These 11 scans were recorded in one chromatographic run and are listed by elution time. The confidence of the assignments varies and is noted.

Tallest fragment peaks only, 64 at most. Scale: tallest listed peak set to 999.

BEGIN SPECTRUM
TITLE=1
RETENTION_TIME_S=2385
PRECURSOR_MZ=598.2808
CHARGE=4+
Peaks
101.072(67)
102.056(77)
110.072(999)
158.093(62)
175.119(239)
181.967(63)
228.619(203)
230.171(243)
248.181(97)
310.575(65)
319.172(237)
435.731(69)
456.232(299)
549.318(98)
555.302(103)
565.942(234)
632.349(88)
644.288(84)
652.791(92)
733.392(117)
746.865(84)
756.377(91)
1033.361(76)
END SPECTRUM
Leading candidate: [TMT6plex]-DSLSTHTS[Phospho]PSQSPNSVHGSR
Reliability: very weak, 35%
Lower-ranked matches: [TMT6plex]-DSLSTHTSPSQS[Phospho]PNSVHGSR, very weak, 30%; [TMT6plex]-DSLSTHTSPS[Phospho]QSPNSVHGSR, very weak, 10%; [TMT6plex]-DSLSTHT[Phospho]SPSQSPNSVHGSR, very weak, 5%
Organism: Mus musculus
Peak assignments (top candidate):
ion	m/z
y1	175.119
y3	319.172
y4	456.232
y4++	228.619
y5	555.302
y7	756.377
b4	632.349
b5	733.392
b6++	435.731
y1-NH3	158.093
b10-H2O++	652.791
immonium Q	101.072
immonium H	110.072
whole tag	230.171

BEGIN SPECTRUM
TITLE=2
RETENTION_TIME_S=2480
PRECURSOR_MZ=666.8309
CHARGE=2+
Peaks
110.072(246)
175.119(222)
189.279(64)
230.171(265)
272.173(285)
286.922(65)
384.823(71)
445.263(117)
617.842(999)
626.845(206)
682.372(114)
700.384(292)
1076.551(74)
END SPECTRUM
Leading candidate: [TMT6plex]-AGSPASPPS[Phospho]PR
Reliability: strong, 85%
Lower-ranked matches: [TMT6plex]-AGSPAS[Phospho]PPSPR, very weak, 5%
Elemental formula: C51[13C]4H91N15[15N]O20P; Error: +2.6 ppm; Organism: Mus musculus
Peak assignments (top candidate):
ion	m/z
y1	175.119
y2	272.173
b3	445.263
b6	700.384
b6-H2O	682.372
precursor-H3PO4++	617.842
whole tag	230.171

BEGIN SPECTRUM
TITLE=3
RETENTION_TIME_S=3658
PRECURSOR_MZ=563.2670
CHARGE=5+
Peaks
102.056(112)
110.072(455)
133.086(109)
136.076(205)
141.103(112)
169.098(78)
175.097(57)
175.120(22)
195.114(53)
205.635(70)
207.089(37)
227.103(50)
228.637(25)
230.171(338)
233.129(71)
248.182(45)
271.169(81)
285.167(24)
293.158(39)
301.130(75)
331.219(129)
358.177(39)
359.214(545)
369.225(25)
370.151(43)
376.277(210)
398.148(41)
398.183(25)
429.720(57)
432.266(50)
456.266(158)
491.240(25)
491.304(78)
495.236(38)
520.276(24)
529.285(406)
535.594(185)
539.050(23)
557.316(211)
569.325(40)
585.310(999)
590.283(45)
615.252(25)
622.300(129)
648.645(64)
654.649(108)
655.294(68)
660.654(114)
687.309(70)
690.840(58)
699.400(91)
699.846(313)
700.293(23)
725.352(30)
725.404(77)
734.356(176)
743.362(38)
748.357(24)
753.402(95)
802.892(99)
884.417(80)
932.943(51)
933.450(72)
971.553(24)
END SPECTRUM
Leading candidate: [TMT6plex]-EPEPAPPYHS[Phospho]PEDSRDHADK[TMT6plex]
Reliability: strong, 95%
Elemental formula: C113[13C]8H181N30[15N]2O43P; Error: +2.8 ppm; Organism: Mus musculus
Peak assignments:
ion	m/z
y1	376.277
y2	491.304
y4	699.400
y7++	529.285
y10++	699.846
y15+++	687.309
b1	359.214
b2	456.266
b3	585.310
b5	753.402
y7-H2O++	520.276
y10-H2O++	690.840
y11-H3PO4++	734.356
y12-H3PO4++	802.892
y13-H3PO4++	884.417
y14-H3PO4++	932.943
a1	331.219
a3	557.316
a5	725.404
PA-CO internal	141.103
PA internal	169.098
PP internal	195.114
PE internal	227.103
YH internal	301.130
PPY internal	358.177
PYH internal	398.183
PPYH internal	495.236
PEDSRD internal	700.293
immonium E	102.056
immonium H	110.072
immonium Y	136.076
whole tag	230.171
y14-H3PO4++ M+1	933.450

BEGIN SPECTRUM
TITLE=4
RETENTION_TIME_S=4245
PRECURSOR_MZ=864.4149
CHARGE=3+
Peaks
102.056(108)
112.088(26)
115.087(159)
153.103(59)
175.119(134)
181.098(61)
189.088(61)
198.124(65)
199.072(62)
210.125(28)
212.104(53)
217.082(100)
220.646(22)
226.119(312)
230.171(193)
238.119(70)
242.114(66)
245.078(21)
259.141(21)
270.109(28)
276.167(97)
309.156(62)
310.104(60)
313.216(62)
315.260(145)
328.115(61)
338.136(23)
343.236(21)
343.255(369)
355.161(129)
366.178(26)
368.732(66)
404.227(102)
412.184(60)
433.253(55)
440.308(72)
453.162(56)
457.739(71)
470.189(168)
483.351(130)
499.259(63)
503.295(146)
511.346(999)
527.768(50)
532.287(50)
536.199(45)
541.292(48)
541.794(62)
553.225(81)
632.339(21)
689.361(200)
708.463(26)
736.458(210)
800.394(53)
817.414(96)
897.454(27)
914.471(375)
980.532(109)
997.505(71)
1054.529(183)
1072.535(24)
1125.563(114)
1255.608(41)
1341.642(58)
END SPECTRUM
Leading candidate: [TMT6plex]-LPAPQEDTASEAGT[Phospho]PQGEVQTR
Reliability: very strong, 99%
Elemental formula: C102[13C]4H173N29[15N]O43P; Error: +4.4 ppm; Organism: Mus musculus
Peak assignments:
ion	m/z
y1	175.119
y2	276.167
y3	404.227
y4	503.295
y5	632.339
y6	689.361
y7	817.414
y8	914.471
y8++	457.739
b1	343.255
b2	440.308
b3	511.346
b5	736.458
b7	980.532
y2-NH3	259.141
y7-NH3	800.394
y9-H3PO4	997.505
y9-H3PO4++	499.259
y10-H3PO4	1054.529
y10-H3PO4++	527.768
y11-H3PO4	1125.563
y13-H3PO4	1341.642
a1	315.260
a3	483.351
a5	708.463
DT-CO internal	189.088
PQ-CO internal	198.124
DT-H2O internal	199.072
DT internal	217.082
PQ internal	226.119
ED internal	245.078
PQE internal	355.161
PQGE internal	412.184
PQED internal	470.189
immonium E	102.056
immonium R-NH3	112.088
whole tag	230.171

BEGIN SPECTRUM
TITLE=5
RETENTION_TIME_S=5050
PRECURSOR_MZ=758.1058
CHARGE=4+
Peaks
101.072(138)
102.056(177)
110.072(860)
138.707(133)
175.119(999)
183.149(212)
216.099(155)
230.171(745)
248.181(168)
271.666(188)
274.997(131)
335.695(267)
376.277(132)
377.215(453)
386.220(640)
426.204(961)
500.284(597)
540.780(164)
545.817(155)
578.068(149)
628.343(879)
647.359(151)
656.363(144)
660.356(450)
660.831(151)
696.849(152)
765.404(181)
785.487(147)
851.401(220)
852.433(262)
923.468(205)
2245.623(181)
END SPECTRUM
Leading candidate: [TMT6plex]-SRS[Phospho]QT[Phospho]PLSTAAVSSQDTASHGAPLDR
Reliability: weak, 45%
Lower-ranked matches: [TMT6plex]-S[Phospho]RSQT[Phospho]PLSTAAVSSQDTASHGAPLDR, very weak, 15%; [TMT6plex]-SRS[Phospho]QTPLSTAAVSSQDT[Phospho]ASHGAPLDR, very weak, 5%
Peak assignments (top candidate):
ion	m/z
y1	175.119
y4	500.284
y6	628.343
y7	765.404
y8	852.433
y9	923.468
b3-H3PO4++	271.666
b4-H3PO4++	335.695
b5-H3PO4	851.401
b5-H3PO4++	426.204
b10-H3PO4++	660.831
SQ internal	216.099
immonium Q	101.072
immonium H	110.072
whole tag	230.171

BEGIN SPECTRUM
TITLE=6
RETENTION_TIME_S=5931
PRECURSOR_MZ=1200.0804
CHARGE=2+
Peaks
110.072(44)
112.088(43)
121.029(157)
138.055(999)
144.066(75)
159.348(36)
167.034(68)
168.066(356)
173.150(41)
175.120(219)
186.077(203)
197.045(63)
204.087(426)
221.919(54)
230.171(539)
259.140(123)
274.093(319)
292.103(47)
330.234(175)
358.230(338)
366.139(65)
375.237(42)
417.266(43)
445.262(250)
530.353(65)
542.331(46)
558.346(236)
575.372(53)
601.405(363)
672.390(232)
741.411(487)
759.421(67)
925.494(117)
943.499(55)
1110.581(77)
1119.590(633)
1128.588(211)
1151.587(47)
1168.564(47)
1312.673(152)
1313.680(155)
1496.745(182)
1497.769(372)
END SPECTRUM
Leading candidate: [TMT6plex]-QSLNSPSPGET[Phospho]EM[Oxidation]DLLVTR
Reliability: weak, 60%
Lower-ranked matches: [TMT6plex]-QSLNSPS[Phospho]PGETEM[Oxidation]DLLVTR, very weak, 30%; [TMT6plex]-QSLNS[Phospho]PSPGETEM[Oxidation]DLLVTR, very weak, 5%
Peak assignments (top candidate):
ion	m/z
y1	175.120
y3	375.237
y5	601.405
b1	358.230
b2	445.262
b3	558.346
b4	672.390
b5	759.421
b7	943.499
y2-NH3	259.140
b5-H2O	741.411
b7-H2O	925.494
a1	330.234
a2	417.266
a3	530.353
immonium R-NH3	112.088
whole tag	230.171

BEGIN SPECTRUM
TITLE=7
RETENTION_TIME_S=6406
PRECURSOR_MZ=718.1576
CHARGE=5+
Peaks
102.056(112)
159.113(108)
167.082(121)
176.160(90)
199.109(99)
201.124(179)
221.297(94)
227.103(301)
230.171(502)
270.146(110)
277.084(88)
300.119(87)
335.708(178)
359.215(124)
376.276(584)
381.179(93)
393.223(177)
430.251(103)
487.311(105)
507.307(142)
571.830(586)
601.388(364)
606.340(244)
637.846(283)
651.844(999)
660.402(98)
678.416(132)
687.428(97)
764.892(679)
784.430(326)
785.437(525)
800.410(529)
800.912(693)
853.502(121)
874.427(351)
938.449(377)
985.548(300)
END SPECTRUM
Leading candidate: [TMT6plex]-EAPK[TMT6plex]EEC[Carbamidomethyl]PEAM[Oxidation]EVETSVISIDS[Phospho]PQK[TMT6plex]
Reliability: very strong, 99%
Elemental formula: C141[13C]12H252N32[15N]3O56PS2; Error: +2.1 ppm
Peak assignments:
ion	m/z
y1	376.276
y3	601.388
b1	359.215
b2	430.251
b5++	507.307
b6++	571.830
b7++	651.844
b9++	764.892
b10++	800.410
b12++	938.449
y2-NH3	487.311
y4-H3PO4++	335.708
y5-H3PO4	785.437
y5-H3PO4++	393.223
y7-H3PO4	985.548
PE-CO internal	199.109
IS internal	201.124
PE internal	227.103
M[Oxidation]E internal	277.084
immonium E	102.056
whole tag	230.171
b10++ M+1	800.912

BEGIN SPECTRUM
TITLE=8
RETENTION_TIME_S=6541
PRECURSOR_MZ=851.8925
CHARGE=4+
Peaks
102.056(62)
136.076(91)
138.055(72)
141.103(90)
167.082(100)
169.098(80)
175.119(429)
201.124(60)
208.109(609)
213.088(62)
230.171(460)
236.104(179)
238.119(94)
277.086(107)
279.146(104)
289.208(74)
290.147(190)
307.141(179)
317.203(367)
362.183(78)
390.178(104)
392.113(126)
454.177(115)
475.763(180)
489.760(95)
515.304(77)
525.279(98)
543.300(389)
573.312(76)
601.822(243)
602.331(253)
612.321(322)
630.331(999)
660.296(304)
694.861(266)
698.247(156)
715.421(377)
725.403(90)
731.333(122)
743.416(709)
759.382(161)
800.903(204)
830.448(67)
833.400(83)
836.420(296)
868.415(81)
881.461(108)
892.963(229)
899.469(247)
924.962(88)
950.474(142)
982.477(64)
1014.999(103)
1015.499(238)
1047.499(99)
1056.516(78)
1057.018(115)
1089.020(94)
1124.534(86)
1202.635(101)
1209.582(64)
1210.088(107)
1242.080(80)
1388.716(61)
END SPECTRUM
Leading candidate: [TMT6plex]-SPESLSS[Phospho]PAM[Oxidation]EDLAM[Oxidation]EWGGK[TMT6plex]APGSEDR
Reliability: very strong, 98%
Elemental formula: C134[13C]8H225N34[15N]2O54PS2; Error: +1.6 ppm; Organism: Mus musculus
Peak assignments:
ion	m/z
y1	175.119
y2	290.147
y6	660.296
y7	731.333
y9++	573.312
y10	1202.635
y10++	601.822
y11	1388.716
y11++	694.861
y12++	759.382
y14++	868.415
y15++	924.962
y16++	982.477
b1	317.203
b3	543.300
b4	630.331
b5	743.416
b6	830.448
y14-CH4SO++	836.420
y15-CH4SO++	892.963
y16-CH4SO++	950.474
b4-H2O	612.321
b5-H2O	725.403
b7-H3PO4	899.469
a1	289.208
a3	515.304
a5	715.421
PA-CO internal	141.103
PA internal	169.098
SL internal	201.124
M[Oxidation]E internal	277.086
M[Oxidation]ED internal	392.113
immonium E	102.056
whole tag	230.171

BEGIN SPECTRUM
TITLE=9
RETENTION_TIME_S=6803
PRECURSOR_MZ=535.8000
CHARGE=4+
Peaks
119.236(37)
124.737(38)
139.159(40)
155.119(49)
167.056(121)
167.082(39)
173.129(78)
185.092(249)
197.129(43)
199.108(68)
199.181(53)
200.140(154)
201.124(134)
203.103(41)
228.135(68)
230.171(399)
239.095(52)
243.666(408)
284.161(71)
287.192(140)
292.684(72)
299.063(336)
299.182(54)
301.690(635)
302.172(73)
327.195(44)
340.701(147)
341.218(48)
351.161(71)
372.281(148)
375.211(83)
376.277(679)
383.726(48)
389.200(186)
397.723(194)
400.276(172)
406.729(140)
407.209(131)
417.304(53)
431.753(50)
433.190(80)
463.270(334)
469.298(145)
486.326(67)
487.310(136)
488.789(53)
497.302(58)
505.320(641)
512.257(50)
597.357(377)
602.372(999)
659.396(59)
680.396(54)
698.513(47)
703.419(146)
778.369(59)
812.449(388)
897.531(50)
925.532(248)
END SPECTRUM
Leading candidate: [TMT6plex]-GIS[Phospho]QTNLITTVTPEK[TMT6plex]
Reliability: very strong, 98%
Elemental formula: C85[13C]8H161N20[15N]2O32P; Error: +5.4 ppm
Peak assignments:
ion	m/z
y1	376.277
y2	505.320
y3	602.372
y3++	301.690
y4	703.419
b1	287.192
b2	400.276
y2-H2O	487.310
y3-H2O++	292.684
b3-H3PO4	469.298
b4-H3PO4	597.357
b5-H2O	778.369
b6-H3PO4	812.449
b7-H3PO4	925.532
a2	372.281
TV-CO internal	173.129
TT-H2O internal	185.092
TP internal	199.108
NL-CO internal	200.140
TV internal	201.124
TT internal	203.103
NL internal	228.135
TTV-H2O internal	284.161
TTV internal	302.172
NLI internal	341.218
whole tag	230.171

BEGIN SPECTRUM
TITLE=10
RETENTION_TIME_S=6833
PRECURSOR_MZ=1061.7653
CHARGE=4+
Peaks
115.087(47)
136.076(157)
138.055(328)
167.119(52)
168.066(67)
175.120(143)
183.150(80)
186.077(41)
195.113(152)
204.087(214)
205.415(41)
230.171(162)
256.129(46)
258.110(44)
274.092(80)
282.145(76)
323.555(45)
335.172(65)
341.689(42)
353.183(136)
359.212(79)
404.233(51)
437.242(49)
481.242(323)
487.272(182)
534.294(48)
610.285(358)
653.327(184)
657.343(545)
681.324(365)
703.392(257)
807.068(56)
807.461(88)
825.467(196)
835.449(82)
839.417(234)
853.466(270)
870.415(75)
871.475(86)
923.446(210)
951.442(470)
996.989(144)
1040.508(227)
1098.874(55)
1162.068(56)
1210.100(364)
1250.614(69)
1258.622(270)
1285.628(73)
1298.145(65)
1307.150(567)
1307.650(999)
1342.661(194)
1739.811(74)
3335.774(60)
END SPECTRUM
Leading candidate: [TMT6plex]-EQTS[Phospho]PVPPSAQEAPPPLESPRPPGPPATSGC[Carbamidomethyl]DLAGTWR
Reliability: weak, 60%
Lower-ranked matches: [TMT6plex]-EQT[Phospho]SPVPPSAQEAPPPLESPRPPGPPATSGC[Carbamidomethyl]DLAGTWR, very weak, 25%
Organism: Mus musculus
Peak assignments (top candidate):
ion	m/z
y1	175.120
y6	703.392
y17	1739.811
y17++	870.415
y19++	996.989
y20++	1040.508
y23++	1210.100
y23+++	807.068
y24++	1258.622
y24+++	839.417
y25++	1307.150
y26++	1342.661
b1	359.212
b2	487.272
b6	951.442
y25-H2O++	1298.145
b4-H3PO4	657.343
b6-H3PO4	853.466
a6	923.446
PP-CO internal	167.119
PP internal	195.113
PSA internal	256.129
QE internal	258.110
PPS internal	282.145
PPSA internal	353.183
PPLE internal	437.242
PPSAQ internal	481.242
PPPLE internal	534.294
PPSAQE internal	610.285
whole tag	230.171
y25++ M+1	1307.650

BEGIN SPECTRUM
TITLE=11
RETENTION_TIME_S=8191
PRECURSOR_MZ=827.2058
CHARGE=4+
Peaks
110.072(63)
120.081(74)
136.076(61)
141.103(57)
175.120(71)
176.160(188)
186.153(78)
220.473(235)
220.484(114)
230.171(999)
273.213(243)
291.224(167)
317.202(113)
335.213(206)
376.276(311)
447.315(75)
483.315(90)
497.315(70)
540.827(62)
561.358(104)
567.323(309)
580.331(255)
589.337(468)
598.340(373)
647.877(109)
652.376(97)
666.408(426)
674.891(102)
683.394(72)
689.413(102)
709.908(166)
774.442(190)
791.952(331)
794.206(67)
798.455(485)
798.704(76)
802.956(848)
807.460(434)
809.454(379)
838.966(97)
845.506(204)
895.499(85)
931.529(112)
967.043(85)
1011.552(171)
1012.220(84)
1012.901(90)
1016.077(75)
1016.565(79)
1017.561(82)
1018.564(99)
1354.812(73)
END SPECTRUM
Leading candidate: [TMT6plex]-GK[TMT6plex]FTTS[Phospho]DVAAIETDK[TMT6plex]EGVQNAK[TMT6plex]
Reliability: weak, 55%
Lower-ranked matches: [TMT6plex]-GK[TMT6plex]FT[Phospho]TSDVAAIETDK[TMT6plex]EGVQNAK[TMT6plex], very weak, 20%; [TMT6plex]-GK[TMT6plex]FTT[Phospho]SDVAAIETDK[TMT6plex]EGVQNAK[TMT6plex], very weak, 20%
Organism: Mus musculus
Peak assignments (top candidate):
ion	m/z
y1	376.276
y2	447.315
y3	561.358
y4	689.413
y6	845.506
y8++	666.408
y10++	774.442
y11++	838.966
y12++	895.499
y15++	1016.077
b5++	497.315
b7-H3PO4++	589.337
b10-H3PO4++	709.908
immonium F	120.081
whole tag	230.171

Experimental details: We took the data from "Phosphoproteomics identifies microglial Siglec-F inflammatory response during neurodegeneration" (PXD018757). Source species: Mus musculus. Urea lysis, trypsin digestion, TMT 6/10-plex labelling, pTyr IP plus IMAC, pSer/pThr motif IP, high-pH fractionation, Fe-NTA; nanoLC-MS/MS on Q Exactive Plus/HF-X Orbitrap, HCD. Peptides were generated by digestion with trypsin. Which fragmentation method? HCD.